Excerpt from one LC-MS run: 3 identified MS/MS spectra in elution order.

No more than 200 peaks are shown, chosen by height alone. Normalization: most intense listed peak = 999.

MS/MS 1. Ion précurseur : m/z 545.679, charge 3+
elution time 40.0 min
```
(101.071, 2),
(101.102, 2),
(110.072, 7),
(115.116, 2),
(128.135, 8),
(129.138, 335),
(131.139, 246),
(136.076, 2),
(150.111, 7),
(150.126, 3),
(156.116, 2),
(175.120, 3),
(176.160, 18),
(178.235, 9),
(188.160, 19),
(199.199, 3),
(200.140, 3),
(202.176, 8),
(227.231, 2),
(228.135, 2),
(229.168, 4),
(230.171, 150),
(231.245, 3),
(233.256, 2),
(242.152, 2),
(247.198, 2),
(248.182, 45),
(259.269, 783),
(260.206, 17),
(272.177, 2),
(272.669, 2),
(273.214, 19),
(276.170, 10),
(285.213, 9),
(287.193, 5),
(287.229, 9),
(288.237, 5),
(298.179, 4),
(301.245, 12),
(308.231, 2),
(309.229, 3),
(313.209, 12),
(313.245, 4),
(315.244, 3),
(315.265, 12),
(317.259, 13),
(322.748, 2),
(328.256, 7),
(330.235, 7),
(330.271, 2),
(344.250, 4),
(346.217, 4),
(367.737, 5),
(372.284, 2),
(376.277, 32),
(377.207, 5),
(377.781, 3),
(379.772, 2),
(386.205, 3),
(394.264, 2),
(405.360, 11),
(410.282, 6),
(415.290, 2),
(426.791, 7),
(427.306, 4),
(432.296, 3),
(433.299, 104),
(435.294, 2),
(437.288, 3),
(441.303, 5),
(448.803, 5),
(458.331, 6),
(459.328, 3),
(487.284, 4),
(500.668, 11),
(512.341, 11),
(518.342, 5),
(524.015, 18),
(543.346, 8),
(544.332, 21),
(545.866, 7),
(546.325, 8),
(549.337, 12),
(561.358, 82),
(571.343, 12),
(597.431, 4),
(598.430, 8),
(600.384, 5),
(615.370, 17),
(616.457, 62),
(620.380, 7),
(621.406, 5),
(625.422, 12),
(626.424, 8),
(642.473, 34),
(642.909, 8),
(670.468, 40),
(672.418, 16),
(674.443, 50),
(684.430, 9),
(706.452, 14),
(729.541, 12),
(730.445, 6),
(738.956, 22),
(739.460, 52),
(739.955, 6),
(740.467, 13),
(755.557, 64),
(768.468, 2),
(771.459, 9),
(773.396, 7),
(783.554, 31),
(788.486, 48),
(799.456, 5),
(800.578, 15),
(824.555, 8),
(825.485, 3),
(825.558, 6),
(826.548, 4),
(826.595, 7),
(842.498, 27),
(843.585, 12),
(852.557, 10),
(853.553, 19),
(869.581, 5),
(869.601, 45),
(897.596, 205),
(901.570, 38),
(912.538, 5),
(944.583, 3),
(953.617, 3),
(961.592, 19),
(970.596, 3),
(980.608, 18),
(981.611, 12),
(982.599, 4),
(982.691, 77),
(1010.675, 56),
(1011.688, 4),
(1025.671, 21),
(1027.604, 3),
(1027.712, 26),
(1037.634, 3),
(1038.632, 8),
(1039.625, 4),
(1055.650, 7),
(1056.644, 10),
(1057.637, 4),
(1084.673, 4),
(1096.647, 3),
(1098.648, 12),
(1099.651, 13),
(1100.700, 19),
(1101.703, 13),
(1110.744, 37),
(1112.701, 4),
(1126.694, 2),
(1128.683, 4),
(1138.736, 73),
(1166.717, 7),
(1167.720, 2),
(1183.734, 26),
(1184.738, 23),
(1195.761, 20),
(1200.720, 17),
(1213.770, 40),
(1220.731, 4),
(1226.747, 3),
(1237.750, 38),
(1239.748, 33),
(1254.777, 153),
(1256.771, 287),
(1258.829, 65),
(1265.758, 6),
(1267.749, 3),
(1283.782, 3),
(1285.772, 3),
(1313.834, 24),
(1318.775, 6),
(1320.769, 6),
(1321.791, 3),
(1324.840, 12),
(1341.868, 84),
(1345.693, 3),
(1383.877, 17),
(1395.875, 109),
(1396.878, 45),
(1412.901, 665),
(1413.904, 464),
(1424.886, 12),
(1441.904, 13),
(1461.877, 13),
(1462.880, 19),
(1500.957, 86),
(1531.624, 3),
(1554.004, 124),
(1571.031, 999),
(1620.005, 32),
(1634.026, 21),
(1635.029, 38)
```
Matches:
  (+229.16)-M(+15.99)K(+229.16)LNLQGK(+229.16): 90%
Share of listed intensity explained: 23%; Neutral mass: 1634.015 Da
Annotated peaks: 376.277 y1, 433.299 y2, 561.358 y3, 674.443 y4, 788.486 y5, 901.570 y6, 1258.829 y7, 377.207 b1, 367.737 b2^2+, 961.592 b4, 415.290 y2-H2O, 543.346 y3-H2O, 272.669 y3-NH3^2+, 771.459 y5-NH3, 621.406 y7-NH3^2+, 670.468 b2-CH4SO, 783.554 b3-CH4SO, 897.596 b4-CH4SO, 1010.675 b5-CH4SO, 1138.736 b6-CH4SO, 1195.761 b7-CH4SO, 1635.029 precursor, 101.071 immonium Q, 230.171 tag ion, 128.135 reporter, 129.138 reporter, 131.139 reporter

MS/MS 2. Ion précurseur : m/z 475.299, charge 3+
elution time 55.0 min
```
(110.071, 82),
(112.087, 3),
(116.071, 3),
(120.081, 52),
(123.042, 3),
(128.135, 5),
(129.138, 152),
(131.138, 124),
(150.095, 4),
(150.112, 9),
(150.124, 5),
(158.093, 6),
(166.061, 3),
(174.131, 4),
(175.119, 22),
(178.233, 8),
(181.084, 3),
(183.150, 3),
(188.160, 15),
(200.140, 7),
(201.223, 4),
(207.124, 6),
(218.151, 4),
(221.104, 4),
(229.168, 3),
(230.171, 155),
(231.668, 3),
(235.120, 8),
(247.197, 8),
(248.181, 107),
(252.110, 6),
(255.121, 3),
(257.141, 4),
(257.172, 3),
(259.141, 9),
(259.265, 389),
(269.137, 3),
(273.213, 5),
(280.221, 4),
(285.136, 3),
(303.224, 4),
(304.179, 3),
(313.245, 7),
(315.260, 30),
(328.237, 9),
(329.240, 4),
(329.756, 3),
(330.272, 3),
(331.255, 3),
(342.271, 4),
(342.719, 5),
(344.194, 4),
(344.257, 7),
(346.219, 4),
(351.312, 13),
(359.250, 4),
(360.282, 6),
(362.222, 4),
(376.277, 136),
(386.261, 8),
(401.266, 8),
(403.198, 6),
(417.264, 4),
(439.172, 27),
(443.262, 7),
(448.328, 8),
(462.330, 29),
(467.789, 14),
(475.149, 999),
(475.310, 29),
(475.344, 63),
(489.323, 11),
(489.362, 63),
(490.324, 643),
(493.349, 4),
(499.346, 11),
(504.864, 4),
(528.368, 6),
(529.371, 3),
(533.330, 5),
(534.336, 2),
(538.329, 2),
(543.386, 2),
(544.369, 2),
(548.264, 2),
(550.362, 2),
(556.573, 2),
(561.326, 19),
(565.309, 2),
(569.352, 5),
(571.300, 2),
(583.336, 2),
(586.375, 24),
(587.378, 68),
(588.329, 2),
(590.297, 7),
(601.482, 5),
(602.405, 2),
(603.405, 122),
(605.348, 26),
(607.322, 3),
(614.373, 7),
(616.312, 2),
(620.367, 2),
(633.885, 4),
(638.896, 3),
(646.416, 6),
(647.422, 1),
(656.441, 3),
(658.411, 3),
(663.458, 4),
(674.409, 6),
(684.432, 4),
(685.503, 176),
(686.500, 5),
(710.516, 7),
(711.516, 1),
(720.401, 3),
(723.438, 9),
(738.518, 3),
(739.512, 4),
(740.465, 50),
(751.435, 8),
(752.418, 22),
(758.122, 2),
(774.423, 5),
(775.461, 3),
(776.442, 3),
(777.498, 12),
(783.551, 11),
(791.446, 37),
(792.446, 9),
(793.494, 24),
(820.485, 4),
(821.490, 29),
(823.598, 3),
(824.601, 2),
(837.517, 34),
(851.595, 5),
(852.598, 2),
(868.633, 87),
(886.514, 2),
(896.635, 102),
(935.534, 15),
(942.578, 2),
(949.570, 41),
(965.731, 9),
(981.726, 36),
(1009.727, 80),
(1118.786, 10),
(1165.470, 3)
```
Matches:
  (+229.16)-LFPPHNIK(+229.16): 99%
Share of listed intensity explained: 41%; Neutral mass: 1422.875 Da
Annotated peaks: 376.277 y1, 489.362 y2, 603.405 y3, 740.465 y4, 837.517 y5, 467.789 y6^2+, 490.324 b2, 587.378 b3, 684.432 b4, 821.490 b5, 935.534 b6, 359.250 y1-NH3, 586.375 y3-NH3, 723.438 y4-NH3, 362.222 y4-NH3^2+, 820.485 y5-NH3, 315.260 a1, 462.330 a2, 793.494 a5, 207.124 int(PH-CO), 235.120 int(PH), 252.110 int(HN), 110.071 immonium H, 120.081 immonium F, 230.171 tag ion, 128.135 reporter, 129.138 reporter, 131.138 reporter

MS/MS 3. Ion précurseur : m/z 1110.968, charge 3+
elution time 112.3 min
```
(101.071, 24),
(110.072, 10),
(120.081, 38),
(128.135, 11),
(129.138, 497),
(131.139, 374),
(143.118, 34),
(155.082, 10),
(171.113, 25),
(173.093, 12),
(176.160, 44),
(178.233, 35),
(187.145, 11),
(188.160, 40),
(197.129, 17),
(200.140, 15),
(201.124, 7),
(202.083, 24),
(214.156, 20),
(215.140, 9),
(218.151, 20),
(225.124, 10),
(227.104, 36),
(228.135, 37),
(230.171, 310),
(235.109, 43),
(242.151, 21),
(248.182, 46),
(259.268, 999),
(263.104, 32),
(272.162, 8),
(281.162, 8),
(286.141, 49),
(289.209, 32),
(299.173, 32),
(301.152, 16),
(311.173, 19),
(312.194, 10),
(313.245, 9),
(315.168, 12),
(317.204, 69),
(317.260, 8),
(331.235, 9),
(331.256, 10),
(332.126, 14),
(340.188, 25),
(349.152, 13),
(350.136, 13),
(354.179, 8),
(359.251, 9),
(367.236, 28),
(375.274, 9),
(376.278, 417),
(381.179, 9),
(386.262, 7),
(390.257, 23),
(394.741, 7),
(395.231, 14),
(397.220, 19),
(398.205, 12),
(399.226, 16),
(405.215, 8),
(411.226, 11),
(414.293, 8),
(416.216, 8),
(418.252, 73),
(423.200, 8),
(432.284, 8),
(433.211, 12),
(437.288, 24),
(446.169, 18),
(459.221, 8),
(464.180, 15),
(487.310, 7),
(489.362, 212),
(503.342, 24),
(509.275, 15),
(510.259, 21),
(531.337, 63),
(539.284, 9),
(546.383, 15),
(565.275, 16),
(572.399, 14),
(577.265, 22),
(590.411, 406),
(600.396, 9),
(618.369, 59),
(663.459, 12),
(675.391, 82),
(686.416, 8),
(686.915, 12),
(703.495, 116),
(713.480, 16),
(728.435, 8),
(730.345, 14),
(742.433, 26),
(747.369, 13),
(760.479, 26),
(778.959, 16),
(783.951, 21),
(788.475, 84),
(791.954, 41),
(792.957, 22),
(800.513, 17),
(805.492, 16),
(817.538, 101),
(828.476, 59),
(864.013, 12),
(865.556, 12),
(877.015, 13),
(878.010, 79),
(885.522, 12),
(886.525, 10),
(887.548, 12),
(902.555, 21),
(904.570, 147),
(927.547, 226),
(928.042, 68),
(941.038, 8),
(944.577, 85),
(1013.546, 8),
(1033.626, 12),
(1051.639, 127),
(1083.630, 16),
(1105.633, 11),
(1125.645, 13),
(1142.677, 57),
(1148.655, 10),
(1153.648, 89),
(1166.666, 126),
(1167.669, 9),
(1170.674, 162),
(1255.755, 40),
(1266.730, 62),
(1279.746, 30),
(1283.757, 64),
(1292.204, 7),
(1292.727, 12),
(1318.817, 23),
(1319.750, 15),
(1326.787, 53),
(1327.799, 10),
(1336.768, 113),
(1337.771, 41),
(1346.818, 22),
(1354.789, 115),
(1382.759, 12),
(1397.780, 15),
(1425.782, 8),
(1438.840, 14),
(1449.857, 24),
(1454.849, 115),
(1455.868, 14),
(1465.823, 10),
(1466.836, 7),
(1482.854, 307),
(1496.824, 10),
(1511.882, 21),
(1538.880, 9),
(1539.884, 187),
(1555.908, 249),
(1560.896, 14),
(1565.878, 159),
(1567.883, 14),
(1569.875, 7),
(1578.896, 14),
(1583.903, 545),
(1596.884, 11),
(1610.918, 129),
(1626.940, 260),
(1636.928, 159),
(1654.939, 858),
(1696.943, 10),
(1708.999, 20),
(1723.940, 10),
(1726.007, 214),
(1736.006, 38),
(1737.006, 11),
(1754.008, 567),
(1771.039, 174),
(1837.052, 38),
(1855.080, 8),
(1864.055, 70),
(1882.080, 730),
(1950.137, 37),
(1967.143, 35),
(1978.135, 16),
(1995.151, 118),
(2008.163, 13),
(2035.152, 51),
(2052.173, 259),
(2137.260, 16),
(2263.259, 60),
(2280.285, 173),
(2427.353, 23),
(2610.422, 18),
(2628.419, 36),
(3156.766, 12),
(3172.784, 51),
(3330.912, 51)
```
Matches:
  (+229.16)-STLSGIRPEIAQTAVQLGIDFSNITIK(+229.16): 99%
Share of listed intensity explained: 76%; Neutral mass: 3329.882 Da
Annotated peaks: 376.278 y1, 489.362 y2, 590.411 y3, 703.495 y4, 817.538 y5, 904.570 y6, 1051.639 y7, 1166.666 y8, 1279.746 y9, 1336.768 y10, 1449.857 y11, 317.204 b1, 418.252 b2, 531.337 b3, 618.369 b4, 675.391 b5, 788.475 b6, 944.577 b7, 1170.674 b9, 1283.757 b10, 1354.789 b11, 1482.854 b12, 1583.903 b13, 1654.939 b14, 1754.008 b15, 1882.080 b16, 1995.151 b17, 2052.173 b18, 2280.285 b20, 2427.353 b21, 2628.419 b23, 359.251 y1-NH3, 572.399 y3-H2O, 800.513 y5-NH3, 887.548 y6-NH3, 1033.626 y7-H2O, 1148.655 y8-H2O, 1319.750 y10-NH3, 1560.896 y12-NH3, 927.547 b7-NH3, 1153.648 b9-NH3, 1266.730 b10-NH3, 1465.823 b12-NH3, 1565.878 b13-H2O, 1636.928 b14-H2O, 1736.006 b15-H2O, 1864.055 b16-H2O, 1978.135 b17-NH3, 2035.152 b18-NH3, 2263.259 b20-NH3, 2610.422 b23-H2O, 289.209 a1, 390.257 a2, 503.342 a3, 760.479 a6, 1142.677 a9, 1255.755 a10, 1555.908 a13, 1626.940 a14, 1726.007 a15, 3330.912 precursor, 143.118 int(GI-CO), 155.082 int(TA-H2O), 171.113 int(GI), 173.093 int(TA), 187.145 int(TL-CO), 197.129 int(TL-H2O), 200.140 int(VQ-CO), 201.124 int(LS), 202.083 int(SN), 214.156 int(QL-CO), 215.140 int(TL), 227.104 int(PE), 228.135 int(VQ), 235.109 int(FS), 242.151 int(QL), 263.104 int(DF), 272.162 int(TAV), 286.141 int(GID), 299.173 int(AVQ), 301.152 int(AQT), 315.168 int(SNI), 332.126 int(DFS-H2O), 340.188 int(PEI), 349.152 int(FSN), 350.136 int(DFS), 399.226 int(LGID), 411.226 int(PEIA), 416.216 int(SNIT), 433.211 int(GIDF), 464.180 int(DFSN), 539.284 int(PEIAQ), 101.071 immonium Q, 120.081 immonium F, 230.171 tag ion, 128.135 reporter, 129.138 reporter, 131.139 reporter, 1167.669 y8 13C, 1337.771 y10 13C, 1466.836 b12-NH3 13C, 1737.006 b15-H2O 13C

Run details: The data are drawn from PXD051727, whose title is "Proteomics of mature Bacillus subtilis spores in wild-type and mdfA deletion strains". Taxonomy: Bacillus subtilis PY79. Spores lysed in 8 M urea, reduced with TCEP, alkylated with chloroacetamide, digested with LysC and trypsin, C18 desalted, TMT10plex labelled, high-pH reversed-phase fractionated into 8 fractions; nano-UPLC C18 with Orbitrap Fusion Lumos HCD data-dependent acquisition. Recorded for this sample: strain: PY79; material: mature spores; extract: high pH reversed-phase peptide fraction; fraction: 8. Digestion was done with trypsin.